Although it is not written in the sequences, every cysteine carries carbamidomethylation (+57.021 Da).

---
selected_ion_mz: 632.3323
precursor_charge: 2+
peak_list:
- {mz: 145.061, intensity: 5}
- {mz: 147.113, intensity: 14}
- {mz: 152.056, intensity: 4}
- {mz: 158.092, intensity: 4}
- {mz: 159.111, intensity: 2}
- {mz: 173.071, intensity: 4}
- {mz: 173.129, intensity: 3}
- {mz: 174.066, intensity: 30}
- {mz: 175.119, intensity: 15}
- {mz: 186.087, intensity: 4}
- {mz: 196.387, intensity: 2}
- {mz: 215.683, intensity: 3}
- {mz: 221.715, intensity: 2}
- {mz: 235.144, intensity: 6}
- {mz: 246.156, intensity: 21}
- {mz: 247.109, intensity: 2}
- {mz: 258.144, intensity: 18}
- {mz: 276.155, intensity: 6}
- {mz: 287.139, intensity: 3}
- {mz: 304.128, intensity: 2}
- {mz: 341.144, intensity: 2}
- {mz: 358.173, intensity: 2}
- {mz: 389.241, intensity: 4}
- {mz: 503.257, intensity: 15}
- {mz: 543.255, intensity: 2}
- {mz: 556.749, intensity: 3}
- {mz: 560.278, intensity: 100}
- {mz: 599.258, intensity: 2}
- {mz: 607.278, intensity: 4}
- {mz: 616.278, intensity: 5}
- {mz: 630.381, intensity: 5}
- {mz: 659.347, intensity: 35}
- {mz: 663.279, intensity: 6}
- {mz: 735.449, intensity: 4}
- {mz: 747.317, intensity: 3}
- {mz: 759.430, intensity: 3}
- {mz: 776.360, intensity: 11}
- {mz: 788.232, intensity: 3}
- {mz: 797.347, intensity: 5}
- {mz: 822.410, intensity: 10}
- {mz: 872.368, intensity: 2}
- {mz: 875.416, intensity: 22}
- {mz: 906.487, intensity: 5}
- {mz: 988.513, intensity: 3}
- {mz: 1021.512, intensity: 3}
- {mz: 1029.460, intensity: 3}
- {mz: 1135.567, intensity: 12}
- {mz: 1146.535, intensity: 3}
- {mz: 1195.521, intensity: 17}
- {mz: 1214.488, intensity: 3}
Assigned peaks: b8 at 875.42 | y2-H2O at 258.14 | y1 at 147.11 | y10 at 1135.57 | b7 at 776.36 | y2 at 276.16 | y6 at 630.38 | b5-H2O at 616.28 | y8 at 906.49 | y3 at 389.24 | b9 at 988.51 | y7 at 759.43 | y9 at 1021.51 | b3 at 358.17 | b3-NH3 at 341.14
Top candidate: KNDFEAAVIEK [99%]
PTMs: none
Precursor error: -0.5 ppm
Intensity explained: 26%
Bond coverage: 9 of 10
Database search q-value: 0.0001
Source protein: Pre-rRNA-processing protein pro-1 (pro-1, Q22006)
Location: 467-477
Species: Caenorhabditis elegans
Residues the ladder does not order: none

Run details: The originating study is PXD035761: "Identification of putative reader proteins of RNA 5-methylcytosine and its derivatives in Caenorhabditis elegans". Species: Caenorhabditis elegans. Whole-worm lysate pulldown with biotinylated modified RNA baits; TCEP reduction, iodoacetamide alkylation, Lys-C/trypsin digestion, C18 desalting; nano RP-LC (50 cm EASY-Spray C18, 4 h gradient) on Q Exactive, DDA top-15 HCD; MaxQuant, iBAQ. Conditions of this sample: material: whole worm lysate, RNA bait pulldown; time: gravid adult; medium: NGM plates with E. coli HB101. Protease for the digest: trypsin. These spectra were measured on Q Exactive. Processing: isotope clusters collapsed and converted to charge 1; other peaks left as measured.